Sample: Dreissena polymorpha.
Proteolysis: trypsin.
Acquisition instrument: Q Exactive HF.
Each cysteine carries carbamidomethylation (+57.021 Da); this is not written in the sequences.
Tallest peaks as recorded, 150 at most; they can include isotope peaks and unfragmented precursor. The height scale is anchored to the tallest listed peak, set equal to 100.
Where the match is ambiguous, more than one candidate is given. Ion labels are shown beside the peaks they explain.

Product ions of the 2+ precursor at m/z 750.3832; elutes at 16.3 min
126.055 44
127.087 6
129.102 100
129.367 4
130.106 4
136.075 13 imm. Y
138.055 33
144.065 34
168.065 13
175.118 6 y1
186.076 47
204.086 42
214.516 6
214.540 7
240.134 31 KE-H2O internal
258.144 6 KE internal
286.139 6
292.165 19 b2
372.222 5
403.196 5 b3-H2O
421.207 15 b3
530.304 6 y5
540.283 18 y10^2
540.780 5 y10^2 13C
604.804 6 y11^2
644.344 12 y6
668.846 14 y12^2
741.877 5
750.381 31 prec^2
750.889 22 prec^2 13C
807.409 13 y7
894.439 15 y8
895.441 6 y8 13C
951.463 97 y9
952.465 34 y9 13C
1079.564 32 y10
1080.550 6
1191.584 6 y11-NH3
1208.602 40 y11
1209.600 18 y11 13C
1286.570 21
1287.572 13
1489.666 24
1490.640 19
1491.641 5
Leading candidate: YKEKGSYNGLNAR
Certainty: 0.99
Mods: none | Chemical formula: C65H102N20O21 | Precursor mass error: -0.7 ppm | Explained intensity: 52% | Order taken from the database: G9-A12